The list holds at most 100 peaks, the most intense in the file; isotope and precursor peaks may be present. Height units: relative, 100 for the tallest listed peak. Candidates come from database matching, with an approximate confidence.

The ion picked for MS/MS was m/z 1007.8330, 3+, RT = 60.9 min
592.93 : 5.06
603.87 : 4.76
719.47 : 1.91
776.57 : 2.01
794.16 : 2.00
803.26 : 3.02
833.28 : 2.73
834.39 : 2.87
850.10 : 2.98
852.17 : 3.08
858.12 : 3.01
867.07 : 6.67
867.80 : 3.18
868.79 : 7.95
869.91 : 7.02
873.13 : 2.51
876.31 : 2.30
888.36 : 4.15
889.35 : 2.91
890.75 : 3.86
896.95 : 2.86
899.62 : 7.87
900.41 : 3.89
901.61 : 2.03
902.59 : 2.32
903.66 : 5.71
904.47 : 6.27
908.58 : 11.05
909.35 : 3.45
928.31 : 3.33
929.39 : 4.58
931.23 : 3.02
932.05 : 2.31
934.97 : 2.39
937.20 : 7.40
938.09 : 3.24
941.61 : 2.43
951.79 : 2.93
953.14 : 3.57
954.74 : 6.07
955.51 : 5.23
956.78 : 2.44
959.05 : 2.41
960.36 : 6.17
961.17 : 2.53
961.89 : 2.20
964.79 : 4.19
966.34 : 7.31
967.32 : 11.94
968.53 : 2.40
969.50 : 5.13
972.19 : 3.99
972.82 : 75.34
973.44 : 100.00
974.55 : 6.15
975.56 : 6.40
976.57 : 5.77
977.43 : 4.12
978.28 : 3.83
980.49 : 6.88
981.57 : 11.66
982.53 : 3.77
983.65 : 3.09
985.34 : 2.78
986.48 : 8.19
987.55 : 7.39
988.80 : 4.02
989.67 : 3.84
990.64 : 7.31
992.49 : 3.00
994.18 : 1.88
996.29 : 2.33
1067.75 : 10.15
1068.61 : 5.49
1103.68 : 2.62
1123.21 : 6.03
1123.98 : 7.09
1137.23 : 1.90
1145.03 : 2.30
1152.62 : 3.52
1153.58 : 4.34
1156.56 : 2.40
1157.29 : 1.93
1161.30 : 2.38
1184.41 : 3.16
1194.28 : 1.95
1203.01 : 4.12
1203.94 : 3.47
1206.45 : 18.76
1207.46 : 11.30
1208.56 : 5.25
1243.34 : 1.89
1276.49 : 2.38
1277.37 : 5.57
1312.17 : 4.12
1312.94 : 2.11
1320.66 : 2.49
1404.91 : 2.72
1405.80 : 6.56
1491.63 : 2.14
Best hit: VLGEAM[Oxidation]TGISQNAKNGN[Deamidated]LPEFGDAIATASK [40%] / VLGEAM[Oxidation]TGISQNAKN[Deamidated]GNLPEFGDAIATASK [35%] / VLGEAM[Oxidation]TGISQN[Deamidated]AKNGNLPEFGDAIATASK [15%]
Positional isomers that this scan does not fully resolve.
Annotation, assuming the first: 980.49 y(10) | 1206.45 y(12) | 1491.63 y(15) | 1067.75 y(21)++ | 888.36 b(9) | 975.56 b(10) | 908.58 b(18)++ | 889.35 b(9) 13C | 1207.46 y(12) 13C

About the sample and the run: Peptides were produced with trypsin as the protease. Fragmentation mode: CID. Expect fragment mass errors of up to 0.5 m/z.